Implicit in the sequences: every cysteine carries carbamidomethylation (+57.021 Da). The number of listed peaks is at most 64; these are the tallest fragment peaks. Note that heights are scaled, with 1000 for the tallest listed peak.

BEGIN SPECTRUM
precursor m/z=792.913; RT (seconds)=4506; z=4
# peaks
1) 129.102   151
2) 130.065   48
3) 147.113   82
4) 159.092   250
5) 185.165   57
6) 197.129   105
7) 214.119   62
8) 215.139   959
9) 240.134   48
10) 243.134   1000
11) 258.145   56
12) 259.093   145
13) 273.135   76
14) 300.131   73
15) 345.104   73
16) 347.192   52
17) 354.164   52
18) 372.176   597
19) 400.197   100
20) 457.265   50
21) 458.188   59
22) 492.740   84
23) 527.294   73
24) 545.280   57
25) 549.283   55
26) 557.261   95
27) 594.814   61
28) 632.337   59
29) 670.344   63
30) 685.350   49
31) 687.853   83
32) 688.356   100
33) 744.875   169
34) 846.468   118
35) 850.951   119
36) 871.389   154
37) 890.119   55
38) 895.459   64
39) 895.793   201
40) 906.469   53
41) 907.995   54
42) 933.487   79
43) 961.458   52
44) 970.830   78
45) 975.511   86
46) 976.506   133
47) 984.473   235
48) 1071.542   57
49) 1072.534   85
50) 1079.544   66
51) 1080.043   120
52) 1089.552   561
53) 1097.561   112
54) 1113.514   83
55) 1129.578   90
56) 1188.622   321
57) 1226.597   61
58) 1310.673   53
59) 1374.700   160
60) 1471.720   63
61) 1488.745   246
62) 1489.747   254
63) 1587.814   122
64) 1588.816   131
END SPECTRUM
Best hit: LEEIGGGQKVNDDIIVNWVN(deam)ETLREAKK (speculative) or LEEIGGGQKVN(deam)DDIIVNWVNETLREAKK (speculative) or LEEIGGGQKVNDDIIVN(deam)WVNETLREAKK (speculative) or LEEIGGGQKVNDDIIVNWVNETLREAKK via the M+1 peak (speculative)
Annotated peaks for the leading candidate:
- y1, 147.113
- b2, 243.134
- b3, 372.176
- y1-H2O, 129.102
- b3-H2O, 354.164
- a2, 215.139
- int GGGQ, 300.131
- int NDD, 345.104
- int VNW, 400.197
- int NDDI, 458.188
- W immonium, 159.092

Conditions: The biological source of the sample is Homo sapiens. Experimental condition: clinical group: histologically normal; time: adult; material: natural killer cells; extract: basic reversed-phase peptide fractionation; method: basic reversed-phase fractionation, LTQ Orbitrap Elite; fraction: 17. The technique used to fragment the peptides was HCD.